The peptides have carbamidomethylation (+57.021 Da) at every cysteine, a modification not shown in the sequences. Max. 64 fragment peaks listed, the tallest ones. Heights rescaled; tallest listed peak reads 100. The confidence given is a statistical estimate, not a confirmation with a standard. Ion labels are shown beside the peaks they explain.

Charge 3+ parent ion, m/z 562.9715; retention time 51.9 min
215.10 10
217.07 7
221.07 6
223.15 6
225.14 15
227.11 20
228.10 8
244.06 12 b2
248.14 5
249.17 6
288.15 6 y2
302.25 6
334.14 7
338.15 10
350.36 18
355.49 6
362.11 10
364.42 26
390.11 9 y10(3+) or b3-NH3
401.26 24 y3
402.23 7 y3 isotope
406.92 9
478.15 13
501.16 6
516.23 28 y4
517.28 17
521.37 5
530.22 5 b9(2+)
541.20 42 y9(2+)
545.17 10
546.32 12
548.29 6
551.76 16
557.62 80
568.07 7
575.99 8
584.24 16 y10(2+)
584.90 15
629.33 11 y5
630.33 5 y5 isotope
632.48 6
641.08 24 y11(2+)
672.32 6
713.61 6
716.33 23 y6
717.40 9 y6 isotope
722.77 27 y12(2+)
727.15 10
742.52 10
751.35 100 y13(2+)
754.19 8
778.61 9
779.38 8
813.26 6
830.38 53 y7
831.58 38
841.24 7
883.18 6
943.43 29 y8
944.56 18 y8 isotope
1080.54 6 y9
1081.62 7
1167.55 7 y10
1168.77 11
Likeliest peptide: WGYLSHINSLDILR
Est. probability: 0.99
Formula: C78H119N21O21
Theoretical neutral mass: 1685.8889 Da
Precursor mass error: +2.2 ppm
Share of listed intensity explained: 48%
Organism: Bacillus subtilis
Stretches of unproven order: L13-R14

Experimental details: Origin (species): Bacillus subtilis subsp. subtilis NCIB 3610 = ATCC 6051 = DSM 10. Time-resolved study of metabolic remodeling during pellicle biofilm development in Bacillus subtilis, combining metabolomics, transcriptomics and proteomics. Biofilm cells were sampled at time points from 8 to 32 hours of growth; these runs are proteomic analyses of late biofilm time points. Sample details: strain: NCIB 3610; material: pellicle biofilm cells; time: 28 h. Digestion was done with trypsin. Ion dissociation was performed by HCD. MS2 resolution: low (0.5 m/z tolerance).